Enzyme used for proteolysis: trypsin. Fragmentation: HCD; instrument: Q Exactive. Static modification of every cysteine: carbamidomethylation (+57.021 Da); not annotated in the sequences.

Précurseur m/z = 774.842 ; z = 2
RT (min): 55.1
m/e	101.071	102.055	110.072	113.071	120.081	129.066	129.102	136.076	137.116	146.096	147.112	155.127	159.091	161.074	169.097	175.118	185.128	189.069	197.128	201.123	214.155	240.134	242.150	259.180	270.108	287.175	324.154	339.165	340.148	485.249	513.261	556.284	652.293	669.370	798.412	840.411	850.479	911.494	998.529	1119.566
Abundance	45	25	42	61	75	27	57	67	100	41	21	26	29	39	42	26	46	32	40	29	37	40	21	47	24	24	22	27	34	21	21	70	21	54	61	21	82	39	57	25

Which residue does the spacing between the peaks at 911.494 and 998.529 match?
The interval measures 87.035 and matches serine (S), residue mass 87.032.

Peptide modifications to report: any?
Yes. Modification entry: a heavy SILAC label on R13.

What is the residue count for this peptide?
Residues: 13.

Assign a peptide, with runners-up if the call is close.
{"GMDSCSLEIANWR(+10.01)": "99%"}

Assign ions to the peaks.
556.284: y4, 798.412: y6, 998.529: y8, 669.370: y5, 185.128: y1, 911.494: y7, 161.074: a2, 189.069: b2, 159.091: imm(W), 102.055: imm(E), 485.249: y3

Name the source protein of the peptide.
Kinesin-like protein KIF22 (KIF22, Q14807), residues 68 to 80.

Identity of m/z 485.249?
The peak at m/z 485.249 belongs to y3, i.e. the last 3 residues (NWR), charge 1+.

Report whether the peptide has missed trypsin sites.
No missed sites.

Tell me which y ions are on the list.
y1, y3, y4, y5, y6, y7 and y8.